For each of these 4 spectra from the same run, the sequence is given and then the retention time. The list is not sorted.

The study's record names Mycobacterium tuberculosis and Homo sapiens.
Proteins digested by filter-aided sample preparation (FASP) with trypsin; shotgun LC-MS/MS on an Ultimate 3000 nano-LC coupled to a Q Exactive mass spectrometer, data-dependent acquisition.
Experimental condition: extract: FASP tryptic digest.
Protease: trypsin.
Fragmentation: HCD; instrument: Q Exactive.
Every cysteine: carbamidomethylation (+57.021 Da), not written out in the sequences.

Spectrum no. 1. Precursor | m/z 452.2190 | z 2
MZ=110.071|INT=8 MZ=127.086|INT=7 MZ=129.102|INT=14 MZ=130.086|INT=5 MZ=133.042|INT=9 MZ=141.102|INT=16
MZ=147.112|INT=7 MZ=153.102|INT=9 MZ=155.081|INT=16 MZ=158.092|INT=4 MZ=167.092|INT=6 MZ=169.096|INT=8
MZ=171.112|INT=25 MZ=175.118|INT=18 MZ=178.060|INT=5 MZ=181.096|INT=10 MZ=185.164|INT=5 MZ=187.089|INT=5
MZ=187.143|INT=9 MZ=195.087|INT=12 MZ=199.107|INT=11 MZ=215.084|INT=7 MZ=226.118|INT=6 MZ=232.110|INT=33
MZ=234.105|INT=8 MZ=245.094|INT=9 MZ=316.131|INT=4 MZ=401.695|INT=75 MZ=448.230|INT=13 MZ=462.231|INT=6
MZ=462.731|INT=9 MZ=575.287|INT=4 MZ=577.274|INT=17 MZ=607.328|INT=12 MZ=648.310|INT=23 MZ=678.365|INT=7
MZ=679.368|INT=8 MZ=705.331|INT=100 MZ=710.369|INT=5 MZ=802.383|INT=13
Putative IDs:
1. TPGAECLR | 99%
Ion assignments: int(PG-28) at 127.09 | imm C(cam) at 133.04 | int(PG) at 155.08 | y1-17 at 158.09 | a2 at 171.11 | y1 at 175.12 | b2-18 at 181.10 | b2 at 199.11 | int(PGA) at 226.12 | y7^2 at 401.70 | y3 at 448.23 | y4 at 577.27 | y5 at 648.31 | y6 at 705.33 | y7 at 802.38
RT: 36.4 min

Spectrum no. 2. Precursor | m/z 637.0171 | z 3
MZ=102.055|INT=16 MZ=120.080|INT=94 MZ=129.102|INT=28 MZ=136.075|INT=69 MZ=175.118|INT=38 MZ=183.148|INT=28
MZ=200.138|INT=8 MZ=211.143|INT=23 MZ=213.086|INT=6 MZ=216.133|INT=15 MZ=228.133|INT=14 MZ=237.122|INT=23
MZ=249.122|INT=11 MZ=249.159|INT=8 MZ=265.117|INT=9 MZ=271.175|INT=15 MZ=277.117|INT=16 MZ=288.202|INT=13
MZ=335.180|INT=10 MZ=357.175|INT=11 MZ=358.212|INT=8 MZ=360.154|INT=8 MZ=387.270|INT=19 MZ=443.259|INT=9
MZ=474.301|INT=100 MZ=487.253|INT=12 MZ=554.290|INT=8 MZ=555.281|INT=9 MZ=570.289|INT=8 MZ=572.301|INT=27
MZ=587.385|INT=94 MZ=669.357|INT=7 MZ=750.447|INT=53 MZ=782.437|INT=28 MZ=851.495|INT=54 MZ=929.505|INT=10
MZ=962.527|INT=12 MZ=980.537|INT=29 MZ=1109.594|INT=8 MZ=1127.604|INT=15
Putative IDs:
1. SKNLEPLFETYLSVLR | 99%
Ion assignments: imm E at 102.06 | imm F at 120.08 | imm Y at 136.08 | y1 at 175.12 | int(PL-28) at 183.15 | int(NL-28) at 200.14 | int(PL) at 211.14 | b2 at 216.13 | int(NL) at 228.13 | int(TY-28) at 237.12 | int(FE-28) at 249.12 | int(TY) at 265.12 | y2-17 at 271.18 | int(FE) at 277.12 | y2 at 288.20 | b6^2 at 335.18 | int(NLE) at 357.18 | int(PLF) at 358.21 | y3 at 387.27 | b4 at 443.26 | y4 at 474.30 | int(EPLF) at 487.25 | b5-18 at 554.29 | b5 at 572.30 | y5 at 587.39 | b6 at 669.36 | y6 at 750.45 | b7 at 782.44 | y7 at 851.50 | b8 at 929.51 | y8-18 at 962.53 | y8 at 980.54 | y9-18 at 1109.59 | y9 at 1127.60
RT: 110.8 min

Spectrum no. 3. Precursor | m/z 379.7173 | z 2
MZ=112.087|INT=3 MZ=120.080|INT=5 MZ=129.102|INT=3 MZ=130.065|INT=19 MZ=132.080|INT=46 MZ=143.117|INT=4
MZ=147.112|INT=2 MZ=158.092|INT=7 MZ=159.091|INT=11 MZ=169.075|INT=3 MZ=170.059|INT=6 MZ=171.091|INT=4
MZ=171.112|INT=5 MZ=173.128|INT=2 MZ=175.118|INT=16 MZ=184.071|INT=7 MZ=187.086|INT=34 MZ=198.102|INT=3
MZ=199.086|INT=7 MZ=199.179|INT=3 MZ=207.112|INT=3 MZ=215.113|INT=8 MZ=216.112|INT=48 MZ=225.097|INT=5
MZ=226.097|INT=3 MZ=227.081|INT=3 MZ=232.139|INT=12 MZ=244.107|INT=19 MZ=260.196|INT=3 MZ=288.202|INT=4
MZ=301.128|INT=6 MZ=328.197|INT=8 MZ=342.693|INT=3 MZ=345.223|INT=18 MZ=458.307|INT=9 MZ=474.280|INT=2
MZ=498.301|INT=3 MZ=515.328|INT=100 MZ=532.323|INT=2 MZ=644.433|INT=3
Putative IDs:
1. GWGLLGR | 99%
Ion assignments: imm R-17 at 112.09 | int(GL-28) at 143.12 | y1-17 at 158.09 | imm W at 159.09 | int(GL) at 171.11 | y1 at 175.12 | y2-17 at 215.11 | a2 at 216.11 | b2-18 at 226.10 | y2 at 232.14 | b2 at 244.11 | b3 at 301.13 | y3-17 at 328.20 | y6-17^2 at 342.69 | y3 at 345.22 | y4 at 458.31 | y5-17 at 498.30 | y5 at 515.33
RT: 67.6 min

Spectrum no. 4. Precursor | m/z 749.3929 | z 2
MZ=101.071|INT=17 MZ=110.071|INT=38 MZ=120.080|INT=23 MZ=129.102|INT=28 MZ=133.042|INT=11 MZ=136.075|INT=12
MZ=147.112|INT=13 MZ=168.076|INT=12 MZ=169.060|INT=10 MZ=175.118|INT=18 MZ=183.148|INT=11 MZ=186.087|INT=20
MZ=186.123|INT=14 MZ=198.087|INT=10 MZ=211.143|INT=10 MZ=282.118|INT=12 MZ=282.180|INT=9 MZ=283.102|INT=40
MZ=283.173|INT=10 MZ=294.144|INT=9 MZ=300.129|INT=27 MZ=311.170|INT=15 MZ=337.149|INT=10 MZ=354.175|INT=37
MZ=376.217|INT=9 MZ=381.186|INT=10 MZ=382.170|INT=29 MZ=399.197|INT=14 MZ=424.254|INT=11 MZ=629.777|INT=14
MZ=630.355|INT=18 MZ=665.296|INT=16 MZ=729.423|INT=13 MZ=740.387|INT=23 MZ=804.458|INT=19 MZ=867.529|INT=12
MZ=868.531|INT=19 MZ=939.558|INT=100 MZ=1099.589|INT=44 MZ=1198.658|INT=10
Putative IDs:
1. QGNVCPLVNEVLR | 99%
Ion assignments: a1 at 101.07 | imm C(cam) at 133.04 | b2-18 at 168.08 | b2-17 at 169.06 | y1 at 175.12 | int(PL-28) at 183.15 | b2 at 186.09 | int(PL) at 211.14 | b3-18 at 282.12 | b3-17 at 283.10 | b3 at 300.13 | b4-18 at 381.19 | b4-17 at 382.17 | b4 at 399.20 | int(PLVN) at 424.25 | y5 at 630.36 | y6 at 729.42 | precursor-18^2 at 740.39 | y8 at 939.56 | y9 at 1099.59 | y10 at 1198.66
RT: 78.9 min